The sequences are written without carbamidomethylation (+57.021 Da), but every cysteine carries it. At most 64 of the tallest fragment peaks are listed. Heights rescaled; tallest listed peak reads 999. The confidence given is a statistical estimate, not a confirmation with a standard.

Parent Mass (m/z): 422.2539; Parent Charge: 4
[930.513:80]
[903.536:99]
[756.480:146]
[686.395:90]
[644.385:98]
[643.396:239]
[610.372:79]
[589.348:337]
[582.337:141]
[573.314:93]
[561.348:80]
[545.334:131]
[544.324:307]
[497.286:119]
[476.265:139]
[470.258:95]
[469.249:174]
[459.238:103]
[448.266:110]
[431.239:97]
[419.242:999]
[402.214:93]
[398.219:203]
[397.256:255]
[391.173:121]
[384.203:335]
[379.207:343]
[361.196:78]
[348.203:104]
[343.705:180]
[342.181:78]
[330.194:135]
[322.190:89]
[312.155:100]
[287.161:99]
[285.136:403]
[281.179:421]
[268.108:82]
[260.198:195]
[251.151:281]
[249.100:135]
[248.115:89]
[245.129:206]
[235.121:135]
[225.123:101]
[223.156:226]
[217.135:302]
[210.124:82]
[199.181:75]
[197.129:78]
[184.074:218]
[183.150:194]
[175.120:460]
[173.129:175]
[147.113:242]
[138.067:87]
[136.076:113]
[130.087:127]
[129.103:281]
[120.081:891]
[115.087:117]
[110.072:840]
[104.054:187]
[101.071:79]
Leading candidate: LQHPLPPFLVFHIK
Estimated confidence: very strong, 99%
Modified residues: none; Chemical formula: C85H128N20O16; Theoretical neutral mass: 1684.9817 Da; Cleavages seen: 11 of 13; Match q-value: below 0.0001; Protein match: U4/U6.U5 tri-snRNP-associated protein 2 (NCU09547, Q7S2B4); Location: 422-435; Species: Neurospora crassa
Annotated peaks: 120.081 (F immonium), 110.072 (H immonium), 379.207 (b3), 589.348 (b5), 384.203 (int. VFH), 544.324 (y4), 129.103 (y1-H2O), 397.256 (y3), 147.113 (y1), 643.396 (y5), 398.219 (int. FHI), 260.198 (y2), 343.705 (b6^2), 756.480 (y6), 476.265 (b4), 130.087 (y1-NH3), 497.286 (int. LVFH), 448.266 (a4), 348.203 (int. HPL), 459.238 (b4-NH3), 225.123 (b2-NH3), 903.536 (y7), 686.395 (b6), 930.513 (b8), 561.348 (a5), 101.071 (Q immonium), 361.196 (b3-H2O), 342.181 (int. PPF)

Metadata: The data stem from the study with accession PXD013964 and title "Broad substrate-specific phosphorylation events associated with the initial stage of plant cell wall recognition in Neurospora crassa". The sample originates from Neurospora crassa. Mycelia lysed, reduced, alkylated, trypsin digested, C18 desalted; 200 µg peptides enriched for phosphopeptides by Fe3+-NTA IMAC; label-free LC-MS/MS on Q Exactive (HF) for global and phospho-proteome. Sample conditions: strain: FGSC 2489; genotype: wild type; medium: Vogel's salts, pre-grown on 2% sucrose; treatment: cellobiose; dose: 0.5%; time: 2 minute. Digest: trypsin.